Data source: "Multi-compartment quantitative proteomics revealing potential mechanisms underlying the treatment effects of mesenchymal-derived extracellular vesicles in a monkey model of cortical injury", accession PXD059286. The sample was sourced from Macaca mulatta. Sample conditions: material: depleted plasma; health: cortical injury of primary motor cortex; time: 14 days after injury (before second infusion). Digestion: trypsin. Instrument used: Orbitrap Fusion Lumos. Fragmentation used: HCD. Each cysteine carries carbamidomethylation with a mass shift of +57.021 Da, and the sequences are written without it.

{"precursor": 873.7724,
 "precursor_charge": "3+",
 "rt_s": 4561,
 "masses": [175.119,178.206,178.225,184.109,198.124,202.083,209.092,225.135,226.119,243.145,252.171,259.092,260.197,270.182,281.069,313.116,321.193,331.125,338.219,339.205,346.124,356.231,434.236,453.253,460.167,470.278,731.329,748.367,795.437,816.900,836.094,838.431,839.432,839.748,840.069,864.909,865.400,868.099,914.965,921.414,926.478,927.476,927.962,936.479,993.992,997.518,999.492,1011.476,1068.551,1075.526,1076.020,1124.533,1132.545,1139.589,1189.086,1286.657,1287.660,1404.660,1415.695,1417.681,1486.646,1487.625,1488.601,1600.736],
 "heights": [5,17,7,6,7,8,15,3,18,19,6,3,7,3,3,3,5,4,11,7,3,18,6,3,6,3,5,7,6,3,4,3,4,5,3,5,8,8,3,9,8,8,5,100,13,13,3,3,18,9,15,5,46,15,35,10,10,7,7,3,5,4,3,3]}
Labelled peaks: 175.119 y1, 434.236 y4, 921.414 y8, 1404.660 y12, 936.479 y16^2, 993.992 y17^2, 1075.526 y18^2, 1132.545 y19^2, 1189.086 y20^2, 243.145 b2, 356.231 b3, 748.367 b6, 927.476 y16-18^2, 927.962 y16-17^2, 225.135 b2-18, 226.119 b2-17, 338.219 b3-18, 339.205 b3-17, 868.099 precursor-17^3, 1076.020 y18^2+i
ID: NKLNYDPTIRPICLPCTEGTTR, 90%
Modified residues: only the fixed ones
Monoisotopic mass: 2618.2945 Da
Precursor mass error: +0.3 ppm
Matched intensity: 57%
Residues the ladder does not order: N1-K2, P7-R10, P11-L14, P15-E18, G19-T21